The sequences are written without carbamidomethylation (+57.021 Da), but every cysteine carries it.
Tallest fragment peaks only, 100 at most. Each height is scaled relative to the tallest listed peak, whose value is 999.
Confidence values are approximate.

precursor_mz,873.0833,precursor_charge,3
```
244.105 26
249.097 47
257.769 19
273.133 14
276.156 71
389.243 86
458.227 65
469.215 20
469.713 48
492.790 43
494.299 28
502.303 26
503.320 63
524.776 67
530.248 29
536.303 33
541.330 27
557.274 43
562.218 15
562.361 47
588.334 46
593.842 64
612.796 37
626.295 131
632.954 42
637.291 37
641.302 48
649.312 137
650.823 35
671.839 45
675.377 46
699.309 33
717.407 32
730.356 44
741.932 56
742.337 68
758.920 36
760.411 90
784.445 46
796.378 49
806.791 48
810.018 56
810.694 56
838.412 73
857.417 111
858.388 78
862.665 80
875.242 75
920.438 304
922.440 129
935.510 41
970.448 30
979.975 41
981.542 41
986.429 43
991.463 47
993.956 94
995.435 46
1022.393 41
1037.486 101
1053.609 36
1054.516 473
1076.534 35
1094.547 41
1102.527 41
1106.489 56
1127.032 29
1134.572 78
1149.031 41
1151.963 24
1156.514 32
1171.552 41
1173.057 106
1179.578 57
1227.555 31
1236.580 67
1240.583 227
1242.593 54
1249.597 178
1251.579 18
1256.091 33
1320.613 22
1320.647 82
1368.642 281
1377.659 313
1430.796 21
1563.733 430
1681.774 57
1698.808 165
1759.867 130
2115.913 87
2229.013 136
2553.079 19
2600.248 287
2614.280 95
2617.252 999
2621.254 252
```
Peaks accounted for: 276.156 is y2 +EK, 389.243 is y3 +L, 760.411 is y6 +EEL, 920.438 is y7 +C, 1134.572 is y8 +K[hydroxyisobutyryl], 1249.597 is y9 +D, 1320.647 is y10 +A, 1377.659 is y11 +G, 1563.733 is y12 +W, 1759.867 is y14 +PV, 858.388 is b7, 1054.516 is b9 +PV, 1240.583 is b10 +W, 649.312 is b11 2+ +G, 1368.642 is b12 +A, 742.337 is b13 2+ +D, 993.956 is b16 2+ +K[hydroxyisobutyryl]CE, 2115.913 is b17 +E, 2229.013 is b18 +L, 1171.552 is b19 2+ +L, 469.215 is b8-H2O 2+, 469.713 is b8-NH3 2+, 1037.486 is b9-NH3, 1106.489 is b18-NH3 2+, 1227.555 is b20-NH3 2+, 2617.252 is p, 458.227 is internal GADK[hydroxyisobutyryl], 626.295 is internal PVWGAD
Candidate: FVIHCNSPVWGADK[hydroxyisobutyryl]CEELLEK
P(correct): 90%
Other contenders: nothing close
Chemical formula: C116H177N29O36S2 | Calculated mass: 2616.2352 Da | Precursor mass error: -2.7 ppm | Bonds covered: 12 of 20 | From protein: Core histone macro-H2A.1 (Macroh2a1, Q9QZQ8) | Protein positions: 269-289 | Neutral mass: 2616.228 Da | Order not fixed by the main ion series: F1-S7, P8-V9, E20-K21

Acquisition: The sample analysed here came from Mus musculus. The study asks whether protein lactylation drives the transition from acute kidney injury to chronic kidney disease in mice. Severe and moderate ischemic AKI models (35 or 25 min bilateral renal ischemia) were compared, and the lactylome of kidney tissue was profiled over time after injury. Experimental condition: material: kidney. Cleaved with trypsin. The spectra were recorded on timsTOF Pro. The peak lists were processed by MaxQuant, which moves fragments of known charge to their 1+ m/z.